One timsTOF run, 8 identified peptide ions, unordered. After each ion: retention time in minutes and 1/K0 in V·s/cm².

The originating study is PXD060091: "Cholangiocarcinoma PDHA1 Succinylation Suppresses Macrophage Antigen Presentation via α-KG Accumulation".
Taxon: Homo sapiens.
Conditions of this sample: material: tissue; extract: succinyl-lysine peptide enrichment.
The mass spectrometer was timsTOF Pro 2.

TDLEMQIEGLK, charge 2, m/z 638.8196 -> 1/K0 0.928, RT 36.4 min
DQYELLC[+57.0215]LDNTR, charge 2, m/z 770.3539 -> 1/K0 1.020, RT 38.4 min
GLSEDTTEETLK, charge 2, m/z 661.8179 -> 1/K0 0.931, RT 15.7 min
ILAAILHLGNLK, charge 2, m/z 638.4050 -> 1/K0 0.977, RT 44.4 min
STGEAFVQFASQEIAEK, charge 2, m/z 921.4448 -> 1/K0 1.152, RT 44.9 min
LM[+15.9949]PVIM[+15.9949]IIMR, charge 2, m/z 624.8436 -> 1/K0 0.910, RT 46.6 min
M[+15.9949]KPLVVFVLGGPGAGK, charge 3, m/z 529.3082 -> 1/K0 0.781, RT 40.9 min
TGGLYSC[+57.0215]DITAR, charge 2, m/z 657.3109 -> 1/K0 0.927, RT 20.7 min